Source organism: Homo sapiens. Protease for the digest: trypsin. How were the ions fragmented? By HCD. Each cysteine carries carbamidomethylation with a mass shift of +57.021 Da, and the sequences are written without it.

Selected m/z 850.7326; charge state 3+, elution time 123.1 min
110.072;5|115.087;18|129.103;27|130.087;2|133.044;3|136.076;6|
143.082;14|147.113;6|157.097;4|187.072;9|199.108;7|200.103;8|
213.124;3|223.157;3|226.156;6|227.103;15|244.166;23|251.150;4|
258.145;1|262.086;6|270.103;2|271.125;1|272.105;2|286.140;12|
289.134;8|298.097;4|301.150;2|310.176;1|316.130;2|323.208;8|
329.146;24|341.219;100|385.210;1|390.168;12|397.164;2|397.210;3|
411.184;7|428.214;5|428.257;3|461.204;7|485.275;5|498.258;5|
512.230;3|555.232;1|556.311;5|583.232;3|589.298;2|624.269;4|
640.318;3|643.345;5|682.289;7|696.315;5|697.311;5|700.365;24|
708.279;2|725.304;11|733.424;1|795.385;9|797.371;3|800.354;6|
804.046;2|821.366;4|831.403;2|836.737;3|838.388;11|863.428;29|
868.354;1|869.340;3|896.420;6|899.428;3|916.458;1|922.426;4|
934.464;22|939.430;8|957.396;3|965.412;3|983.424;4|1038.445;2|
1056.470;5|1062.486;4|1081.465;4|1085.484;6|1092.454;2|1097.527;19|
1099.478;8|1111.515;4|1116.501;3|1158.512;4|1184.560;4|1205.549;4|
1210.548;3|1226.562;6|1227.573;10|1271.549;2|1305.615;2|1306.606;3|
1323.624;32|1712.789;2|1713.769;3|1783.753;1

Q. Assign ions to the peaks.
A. y1 +K 147.11, y2 +P 244.17, y3 +P 341.22, y5 +GS 485.28, y6 +A 556.31, y7 +S 643.35, y8 +G 700.37, y9 +Y 863.43, y10 +A 934.46, y11 +Y 1097.53, y12 +E 1226.56, y13 +P 1323.62, y16 +TCK 1712.79, y20++ 1111.52, b1 +[Carbamyl]-V 143.08, b2 +G 200.10, b3 +E 329.15, b4 +V 428.21, b6 +CH 725.30, b7 +I 838.39, b8 +T 939.43, b9 +C 1099.48, b10 +K 1227.57, y1-H2O 129.10, y1-NH3 130.09, y2-H2O 226.16, y3-H2O 323.21, y10-H2O 916.46, y13-H2O 1305.62, y15-H2O++ 797.37, b9-H2O 1081.47, b10-NH3 1210.55, b11-H2O 1306.61, b13-NH3++ 800.35, a1 115.09, a3 301.15, a6 697.31, internal-GE 187.07, internal-PE-CO 199.11, internal-HI-CO 223.16, internal-PE 227.10, internal-HI 251.15, internal-TC 262.09, internal-CH-CO 270.10, internal-GEV 286.14, internal-CK 289.13, internal-CH 298.10, internal-PEY 390.17, internal-VCH 397.16, internal-CHI 411.18, internal-PEYA 461.20, internal-CHIT 512.23, internal-PEYAY 624.27, immonium H 110.07, immonium C(cam) 133.04, immonium Y 136.08

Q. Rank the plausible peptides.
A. [Carbamyl]-VGEVCHITCKPEYAYGSAGSPPK
Estimated probability: 99%
Could also be: nothing close

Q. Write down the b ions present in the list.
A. b1, b2, b3, b4, b6, b7, b8, b9 and b10.

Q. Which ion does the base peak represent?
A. At m/z 341.219: y3, corresponding to the last 3 residues (PPK), charge 1+.

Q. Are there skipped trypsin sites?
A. No missed sites.

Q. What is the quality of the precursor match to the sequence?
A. The theoretical value, m/z 850.7299, yields a relative error of +3.2 ppm.